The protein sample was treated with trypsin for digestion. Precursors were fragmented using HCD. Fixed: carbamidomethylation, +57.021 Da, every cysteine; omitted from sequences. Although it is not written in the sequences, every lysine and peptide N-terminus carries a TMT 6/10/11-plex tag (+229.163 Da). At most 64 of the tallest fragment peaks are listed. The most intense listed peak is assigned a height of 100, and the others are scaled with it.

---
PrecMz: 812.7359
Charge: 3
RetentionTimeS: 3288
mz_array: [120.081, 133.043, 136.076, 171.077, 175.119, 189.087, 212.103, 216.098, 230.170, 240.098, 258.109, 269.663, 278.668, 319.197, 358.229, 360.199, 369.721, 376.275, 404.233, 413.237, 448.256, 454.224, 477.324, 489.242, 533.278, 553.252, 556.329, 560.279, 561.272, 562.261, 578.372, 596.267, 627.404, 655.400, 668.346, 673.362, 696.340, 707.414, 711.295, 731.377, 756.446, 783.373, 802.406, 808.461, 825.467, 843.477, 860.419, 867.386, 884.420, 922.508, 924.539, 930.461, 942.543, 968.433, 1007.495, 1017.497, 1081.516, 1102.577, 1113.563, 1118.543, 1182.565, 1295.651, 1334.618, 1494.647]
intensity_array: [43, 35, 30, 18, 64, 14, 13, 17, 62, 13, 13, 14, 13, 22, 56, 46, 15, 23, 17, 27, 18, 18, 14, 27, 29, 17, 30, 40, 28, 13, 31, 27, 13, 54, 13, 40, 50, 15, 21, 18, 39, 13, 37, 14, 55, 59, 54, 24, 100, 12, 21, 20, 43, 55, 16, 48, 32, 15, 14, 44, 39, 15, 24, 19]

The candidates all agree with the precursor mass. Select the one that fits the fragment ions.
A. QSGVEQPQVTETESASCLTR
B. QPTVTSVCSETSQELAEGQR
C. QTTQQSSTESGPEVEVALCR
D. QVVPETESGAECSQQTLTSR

It's B: QPTVTSVCSETSQELAEGQR. b and y ions matched to peaks: 2 for A, 18 for B, 2 for C and 2 for D.

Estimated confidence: high, 99%
Annotated peaks: 133.043 [C(cam) immonium] | 171.077 [internal TS-H2O] | 175.119 [y1] | 189.087 [internal TS] | 216.098 [internal SQ] | 230.170 [intact tag] | 240.098 [internal QE-H2O] | 258.109 [internal QE] | 358.229 [b1] | 360.199 [y3] | 489.242 [y4] | 556.329 [b3] | 560.279 [y5] | 627.404 [a4] | 655.400 [b4] | 673.362 [y6] | 756.446 [b5] | 802.406 [y7] | 825.467 [b6-H2O] | 843.477 [b6] | 924.539 [b7-H2O] | 930.461 [y8] | 942.543 [b7] | 1017.497 [y9] | 1102.577 [b8] | 1118.543 [y10] | 1334.618 [y12] | 1494.647 [y13]